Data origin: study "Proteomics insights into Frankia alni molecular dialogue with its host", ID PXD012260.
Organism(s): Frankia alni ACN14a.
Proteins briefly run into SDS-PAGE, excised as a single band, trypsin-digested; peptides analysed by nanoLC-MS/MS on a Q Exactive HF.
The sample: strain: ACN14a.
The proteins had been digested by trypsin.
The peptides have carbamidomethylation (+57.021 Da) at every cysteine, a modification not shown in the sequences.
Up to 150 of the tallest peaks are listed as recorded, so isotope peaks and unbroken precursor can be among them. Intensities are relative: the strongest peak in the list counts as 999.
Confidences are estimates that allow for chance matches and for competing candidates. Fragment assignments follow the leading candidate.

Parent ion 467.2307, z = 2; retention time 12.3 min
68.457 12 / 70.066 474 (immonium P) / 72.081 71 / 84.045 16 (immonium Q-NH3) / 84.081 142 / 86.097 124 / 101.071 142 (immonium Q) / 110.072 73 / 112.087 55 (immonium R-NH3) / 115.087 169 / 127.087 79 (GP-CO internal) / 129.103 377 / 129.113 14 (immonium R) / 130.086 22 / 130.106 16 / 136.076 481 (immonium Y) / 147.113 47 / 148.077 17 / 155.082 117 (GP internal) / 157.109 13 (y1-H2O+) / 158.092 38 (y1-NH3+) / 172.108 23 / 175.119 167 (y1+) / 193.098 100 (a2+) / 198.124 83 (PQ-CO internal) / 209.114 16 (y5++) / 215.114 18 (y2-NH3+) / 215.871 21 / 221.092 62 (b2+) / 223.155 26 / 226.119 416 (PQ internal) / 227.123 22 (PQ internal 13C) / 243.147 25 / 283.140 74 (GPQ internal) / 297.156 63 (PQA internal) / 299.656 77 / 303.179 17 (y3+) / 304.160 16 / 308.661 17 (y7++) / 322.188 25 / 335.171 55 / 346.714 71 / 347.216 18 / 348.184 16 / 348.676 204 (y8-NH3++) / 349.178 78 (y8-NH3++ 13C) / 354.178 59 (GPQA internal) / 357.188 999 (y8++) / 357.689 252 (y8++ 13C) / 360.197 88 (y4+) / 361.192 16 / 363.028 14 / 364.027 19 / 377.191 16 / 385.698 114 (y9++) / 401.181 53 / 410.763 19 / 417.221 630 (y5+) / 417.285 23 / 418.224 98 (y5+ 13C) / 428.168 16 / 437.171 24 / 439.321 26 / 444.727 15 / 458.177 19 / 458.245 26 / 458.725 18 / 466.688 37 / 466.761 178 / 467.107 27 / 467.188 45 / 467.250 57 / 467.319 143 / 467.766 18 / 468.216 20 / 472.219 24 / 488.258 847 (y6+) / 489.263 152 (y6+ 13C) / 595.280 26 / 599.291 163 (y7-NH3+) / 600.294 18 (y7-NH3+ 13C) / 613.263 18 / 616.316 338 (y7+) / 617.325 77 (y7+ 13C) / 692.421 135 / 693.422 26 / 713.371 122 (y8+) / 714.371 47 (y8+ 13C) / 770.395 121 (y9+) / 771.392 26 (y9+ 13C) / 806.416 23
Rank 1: YGPQAGGAGR, probability 0.99
Mods: none | Chemical formula: C39H60N14O13 | Share of listed intensity explained: 73% | Bond coverage: 8 of 9 | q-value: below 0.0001 | Organism: Frankia alni | Neutral mass: 932.447 Da | Stretches of unproven order: A8-G9